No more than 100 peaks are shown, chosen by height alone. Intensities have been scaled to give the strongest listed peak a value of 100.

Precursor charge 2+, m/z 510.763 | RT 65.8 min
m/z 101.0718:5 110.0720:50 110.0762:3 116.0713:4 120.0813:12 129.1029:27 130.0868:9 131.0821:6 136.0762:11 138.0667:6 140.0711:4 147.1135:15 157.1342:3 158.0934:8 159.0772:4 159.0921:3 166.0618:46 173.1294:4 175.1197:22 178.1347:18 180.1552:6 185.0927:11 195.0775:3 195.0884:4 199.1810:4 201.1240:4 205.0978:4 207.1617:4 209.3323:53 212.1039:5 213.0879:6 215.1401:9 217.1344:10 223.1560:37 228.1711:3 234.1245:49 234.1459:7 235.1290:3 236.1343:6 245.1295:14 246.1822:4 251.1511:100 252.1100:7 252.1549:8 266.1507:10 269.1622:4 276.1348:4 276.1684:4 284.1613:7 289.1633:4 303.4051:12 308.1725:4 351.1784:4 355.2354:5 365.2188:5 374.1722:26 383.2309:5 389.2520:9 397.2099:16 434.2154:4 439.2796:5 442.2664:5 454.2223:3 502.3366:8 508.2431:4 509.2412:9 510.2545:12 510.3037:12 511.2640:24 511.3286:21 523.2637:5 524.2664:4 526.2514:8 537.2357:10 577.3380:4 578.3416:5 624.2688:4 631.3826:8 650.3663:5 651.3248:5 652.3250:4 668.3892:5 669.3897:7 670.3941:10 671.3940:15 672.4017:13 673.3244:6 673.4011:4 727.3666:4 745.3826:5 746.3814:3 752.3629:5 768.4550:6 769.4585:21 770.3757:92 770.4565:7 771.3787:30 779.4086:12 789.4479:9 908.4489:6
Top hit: LHPFEYSK (0.99)
Modifications: none
Chemical formula: C49H69N11O13
Calculated mass: 1019.5076 Da
Explained intensity: 41%
Organism: Drosophila melanogaster
Observed mass: 1019.511 Da
Order not fixed by the main ion series: none
Assigned peaks: 110.0720 imm. H; 120.0813 imm. F; 129.1029 y(1)-H2O; 130.0868 y(1)-NH3; 136.0762 imm. Y; 147.1135 y(1); 223.1560 a(2); 234.1459 y(2); 251.1511 b(2); 252.1549 b(2) isotope; 374.1722 int PFE; 397.2099 y(3); 454.2223 y(7)^2+; 508.2431 y(4)-H2O; 526.2514 y(4); 537.2357 int PFEY; 624.2688 int PFEYS; 673.3244 y(5); 752.3629 y(6)-H2O; 770.3757 y(6); 771.3787 y(6) isotope

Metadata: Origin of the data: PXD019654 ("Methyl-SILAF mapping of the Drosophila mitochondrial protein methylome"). The biological source of the sample is Drosophila melanogaster. The enzyme used for digestion was trypsin. The experiment used HCD for fragmentation.